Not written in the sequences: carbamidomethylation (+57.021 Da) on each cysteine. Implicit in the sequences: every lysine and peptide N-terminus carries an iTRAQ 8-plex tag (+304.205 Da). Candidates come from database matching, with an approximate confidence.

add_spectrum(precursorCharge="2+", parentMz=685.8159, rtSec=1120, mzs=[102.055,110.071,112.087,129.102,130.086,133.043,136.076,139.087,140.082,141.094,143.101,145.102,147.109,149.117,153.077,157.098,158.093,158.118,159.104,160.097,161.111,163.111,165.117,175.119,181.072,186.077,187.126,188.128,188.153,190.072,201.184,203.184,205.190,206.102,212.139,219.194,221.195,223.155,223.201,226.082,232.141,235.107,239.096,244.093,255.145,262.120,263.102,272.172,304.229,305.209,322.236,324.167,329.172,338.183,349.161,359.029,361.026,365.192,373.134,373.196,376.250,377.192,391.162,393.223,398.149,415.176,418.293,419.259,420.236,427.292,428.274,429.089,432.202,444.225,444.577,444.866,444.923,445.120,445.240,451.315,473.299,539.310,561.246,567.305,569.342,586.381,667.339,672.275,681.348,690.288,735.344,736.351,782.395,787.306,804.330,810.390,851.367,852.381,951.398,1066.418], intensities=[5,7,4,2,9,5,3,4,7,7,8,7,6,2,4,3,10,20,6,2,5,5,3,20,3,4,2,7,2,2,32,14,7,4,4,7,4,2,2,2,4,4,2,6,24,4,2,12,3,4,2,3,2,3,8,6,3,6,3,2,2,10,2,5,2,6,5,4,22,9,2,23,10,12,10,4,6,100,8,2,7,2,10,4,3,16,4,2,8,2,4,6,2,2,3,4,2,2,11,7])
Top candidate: DFNEECPR (prob. 99%)
Mods: only the fixed ones
Elemental formula: C50[13C]7H87N16[15N]O20S
Theoretical neutral mass: 1369.6239 Da
Mass error: -4.9 ppm
Explained intensity: 25%
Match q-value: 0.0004
Measured neutral mass: 1369.617 Da
Ion assignments: {"175.119": "y1 +R", "272.172": "y2 +P", "432.202": "y3 +C", "561.246": "y4 +E", "690.288": "y5 +E", "804.330": "y6 +N", "951.398": "y7 +F", "420.236": "b1 +D", "567.305": "b2 +F", "681.348": "b3 +N", "810.390": "b4 +E", "158.093": "y1-NH3", "255.145": "y2-NH3", "415.176": "y3-NH3", "672.275": "y5-H2O", "787.306": "y6-NH3", "539.310": "a2", "782.395": "a4", "373.134": "int. NEE", "391.162": "int. FNE", "102.055": "Imm-E", "112.087": "Imm-R-NH3", "133.043": "Imm-C(cam)", "305.209": "tag ion"}

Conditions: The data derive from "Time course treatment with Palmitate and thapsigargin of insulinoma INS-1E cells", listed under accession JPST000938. The sample is from Rattus rattus. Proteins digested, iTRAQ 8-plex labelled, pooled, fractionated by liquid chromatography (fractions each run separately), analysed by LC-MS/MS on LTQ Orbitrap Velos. Experimental condition: material: INS-1E insulinoma cells; strain: INS-1E. The proteins underwent trypsin digestion. MS/MS on LTQ Orbitrap Velos, fragmentation by HCD.